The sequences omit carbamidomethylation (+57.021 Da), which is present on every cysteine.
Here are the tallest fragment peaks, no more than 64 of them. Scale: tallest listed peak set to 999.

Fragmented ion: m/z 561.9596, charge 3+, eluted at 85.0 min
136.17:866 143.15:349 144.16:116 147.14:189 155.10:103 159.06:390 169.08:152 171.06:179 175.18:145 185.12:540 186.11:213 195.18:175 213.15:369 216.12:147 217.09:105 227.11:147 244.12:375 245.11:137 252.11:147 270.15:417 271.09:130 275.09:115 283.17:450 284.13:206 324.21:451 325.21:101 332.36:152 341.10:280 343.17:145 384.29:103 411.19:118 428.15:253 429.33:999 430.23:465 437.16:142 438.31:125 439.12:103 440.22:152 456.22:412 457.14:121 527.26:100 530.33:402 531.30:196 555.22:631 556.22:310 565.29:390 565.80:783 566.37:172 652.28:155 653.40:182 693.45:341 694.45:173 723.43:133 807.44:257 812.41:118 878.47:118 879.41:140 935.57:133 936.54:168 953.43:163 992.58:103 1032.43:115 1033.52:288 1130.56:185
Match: DPGWVPPELYTPGKK [0.99]
Chemical formula: C80H118N18O22 | Theoretical neutral mass: 1682.8668 Da | Share of listed intensity explained: 49% | Bonds covered: 12 of 14 | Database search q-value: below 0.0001 | From protein: Uncharacterized protein (AB1Y20_017495, A0AB34JNG4) | Protein positions: 143-157 | Organism: Prymnesium parvum | Neutral mass: 1682.857 Da | Order not fixed by the main ion series: D1-P2, G13-K14
Ion assignments: 136.17 [imm Y] | 147.14 [y1] | 159.06 [imm W] | 185.12 [a2] | 195.18 [b2-H2O] | 213.15 [b2] | 252.11 [b3-H2O] | 270.15 [b3] | 332.36 [y3] | 429.33 [y4] | 456.22 [b4] | 457.14 [b4 isotope] | 527.26 [a5] | 530.33 [y5] | 555.22 [b5] | 556.22 [b5 isotope] | 565.80 [y10++] | 652.28 [b6] | 693.45 [y6] | 694.45 [y6 isotope] | 878.47 [b8] | 935.57 [y8]

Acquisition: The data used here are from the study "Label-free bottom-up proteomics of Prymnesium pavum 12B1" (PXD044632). Material from Prymnesium parvum was analysed. Recorded for this sample: strain: 12B1; material: lyophilized cell pellet; extract: tryptic peptides (urea/SDS lysate). Proteins were cut into peptides with trypsin. Instrument: Orbitrap Fusion; fragmentation: HCD. Expect fragment mass errors of up to 0.5 m/z.